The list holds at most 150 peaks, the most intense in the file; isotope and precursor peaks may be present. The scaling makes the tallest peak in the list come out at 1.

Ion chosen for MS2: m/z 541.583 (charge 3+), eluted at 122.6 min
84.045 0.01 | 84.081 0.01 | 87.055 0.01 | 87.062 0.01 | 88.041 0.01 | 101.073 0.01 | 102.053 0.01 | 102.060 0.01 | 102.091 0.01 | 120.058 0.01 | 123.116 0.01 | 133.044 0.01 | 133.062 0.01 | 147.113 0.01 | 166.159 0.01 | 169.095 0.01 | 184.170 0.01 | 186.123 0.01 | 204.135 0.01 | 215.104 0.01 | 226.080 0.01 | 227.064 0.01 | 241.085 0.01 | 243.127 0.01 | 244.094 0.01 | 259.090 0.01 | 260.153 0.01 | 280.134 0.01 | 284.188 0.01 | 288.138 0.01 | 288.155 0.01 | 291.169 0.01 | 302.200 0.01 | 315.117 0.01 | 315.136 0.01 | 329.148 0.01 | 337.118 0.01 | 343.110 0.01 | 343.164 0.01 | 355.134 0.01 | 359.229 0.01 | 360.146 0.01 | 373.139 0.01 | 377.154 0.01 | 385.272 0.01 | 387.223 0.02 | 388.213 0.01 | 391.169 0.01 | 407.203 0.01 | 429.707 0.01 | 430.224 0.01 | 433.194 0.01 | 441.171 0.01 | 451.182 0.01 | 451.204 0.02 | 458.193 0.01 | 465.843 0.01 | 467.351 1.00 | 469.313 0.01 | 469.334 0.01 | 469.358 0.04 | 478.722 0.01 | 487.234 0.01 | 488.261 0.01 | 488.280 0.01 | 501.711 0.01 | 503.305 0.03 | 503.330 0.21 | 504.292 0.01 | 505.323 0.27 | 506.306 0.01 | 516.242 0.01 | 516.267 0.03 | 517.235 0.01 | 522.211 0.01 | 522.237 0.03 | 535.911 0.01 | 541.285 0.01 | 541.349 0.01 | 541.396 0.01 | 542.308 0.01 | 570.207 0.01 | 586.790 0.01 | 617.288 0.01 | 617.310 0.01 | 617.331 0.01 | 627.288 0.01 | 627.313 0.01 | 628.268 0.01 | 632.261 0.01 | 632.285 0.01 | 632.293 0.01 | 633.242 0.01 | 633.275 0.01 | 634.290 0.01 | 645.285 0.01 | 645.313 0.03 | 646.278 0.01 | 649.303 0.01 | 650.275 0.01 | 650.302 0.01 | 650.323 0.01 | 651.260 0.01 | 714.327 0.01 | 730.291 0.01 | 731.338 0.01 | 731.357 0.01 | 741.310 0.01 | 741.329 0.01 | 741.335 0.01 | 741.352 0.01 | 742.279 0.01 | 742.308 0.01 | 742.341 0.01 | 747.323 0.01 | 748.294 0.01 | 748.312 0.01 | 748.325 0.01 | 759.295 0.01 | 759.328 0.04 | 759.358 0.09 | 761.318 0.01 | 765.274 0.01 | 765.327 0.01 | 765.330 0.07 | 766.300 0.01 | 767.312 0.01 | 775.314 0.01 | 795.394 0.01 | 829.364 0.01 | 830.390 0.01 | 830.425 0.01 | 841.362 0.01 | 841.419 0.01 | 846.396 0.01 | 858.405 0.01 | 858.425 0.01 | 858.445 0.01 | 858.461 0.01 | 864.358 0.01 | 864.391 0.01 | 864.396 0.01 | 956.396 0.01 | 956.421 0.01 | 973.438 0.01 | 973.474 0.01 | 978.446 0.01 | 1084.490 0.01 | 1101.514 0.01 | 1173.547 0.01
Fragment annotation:
  147.113 y1
  204.135 y2
  291.169 y3
  451.204 y4
  522.237 y5
  650.302 y6
  765.330 y7
  864.396 y8
  978.446 y9
  288.155 b2
  387.223 b3
  516.267 b4
  645.313 b5
  759.358 b6
  858.425 b7
  973.438 b8
  487.234 b8++
  1101.514 b9
  586.790 b10++
  186.123 y2-H2O
  433.194 y4-H2O
  632.293 y6-H2O
  633.275 y6-NH3
  747.323 y7-H2O
  748.312 y7-NH3
  846.396 y8-H2O
  741.352 b6-H2O
  742.341 b6-NH3
  956.421 b8-NH3
  478.722 b8-NH3++
  1084.490 b9-NH3
  260.153 a2
  359.229 a3
  617.310 a5
  731.357 a6
  830.425 a7
  535.911 p-NH3+++
  84.045 imm. E-H2O
  84.081 imm. K-NH3
  87.055 imm. N
  88.041 imm. D
  101.073 imm. Q
  133.044 imm. C(cam)
Shortlist: {"RMVEENVDQAC(cam)SGK": "99%"}
Mods: carbamidomethylation on C11; Formula: C63H107N21O25S2; From protein: Kunitz-type serine protease inhibitor isoform X1 (spint2.L, A0A1L8F8R8); Protein positions: 187-200; Species: Xenopus laevis

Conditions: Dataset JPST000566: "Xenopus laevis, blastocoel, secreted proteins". The material is from Xenopus laevis. Protease for the digest: trypsin.